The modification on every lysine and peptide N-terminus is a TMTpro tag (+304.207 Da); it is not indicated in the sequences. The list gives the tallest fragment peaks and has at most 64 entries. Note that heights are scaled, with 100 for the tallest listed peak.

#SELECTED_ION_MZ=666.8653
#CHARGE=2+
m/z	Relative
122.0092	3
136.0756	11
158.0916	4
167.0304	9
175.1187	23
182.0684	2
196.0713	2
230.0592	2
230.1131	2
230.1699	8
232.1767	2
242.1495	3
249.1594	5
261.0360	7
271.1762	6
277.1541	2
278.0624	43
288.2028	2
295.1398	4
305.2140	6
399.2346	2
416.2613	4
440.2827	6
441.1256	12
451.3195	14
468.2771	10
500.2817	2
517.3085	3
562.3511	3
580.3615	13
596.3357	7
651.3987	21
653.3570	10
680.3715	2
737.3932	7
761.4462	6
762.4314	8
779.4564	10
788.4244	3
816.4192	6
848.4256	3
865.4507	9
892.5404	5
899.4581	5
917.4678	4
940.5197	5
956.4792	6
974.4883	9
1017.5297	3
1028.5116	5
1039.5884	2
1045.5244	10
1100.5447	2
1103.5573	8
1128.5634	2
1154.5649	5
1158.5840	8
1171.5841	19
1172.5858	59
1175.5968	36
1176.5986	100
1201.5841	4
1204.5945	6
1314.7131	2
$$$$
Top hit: YQGYTGALR (0.99)
Molecular formula: C54[13C]7H94N14[15N]2O17; Mass error: +0.2 ppm; Explained intensity: 27%; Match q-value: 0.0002; Protein match: Lactotransferrin (Ltf, P08071); Position in protein: 541-549; Taxon: Mus musculus
Identified fragments: 175.1187 = y1; 288.2028 = y2; 416.2613 = y4; 517.3085 = y5; 680.3715 = y6; 737.3932 = y7; 865.4507 = y8; 468.2771 = b1; 596.3357 = b2; 653.3570 = b3; 816.4192 = b4; 917.4678 = b5; 974.4883 = b6; 1045.5244 = b7; 158.0916 = y1-17; 271.1762 = y2-17; 399.2346 = y4-17; 500.2817 = y5-17; 848.4256 = y8-17; 899.4581 = b5-18; 956.4792 = b6-18; 440.2827 = a1; 788.4244 = a4; 1017.5297 = a7; 230.1131 = int TGA; 242.1495 = int GAL; 136.0756 = imm Y; 305.2140 = tag ion

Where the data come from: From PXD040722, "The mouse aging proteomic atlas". The sample was sourced from Mus musculus. Conditions of this sample: strain: C57BL/6J; genotype: wild type; mixed in run: ages 6, 15, 24 and 30 months. The digesting enzyme was trypsin. The data come from Orbitrap Fusion Lumos.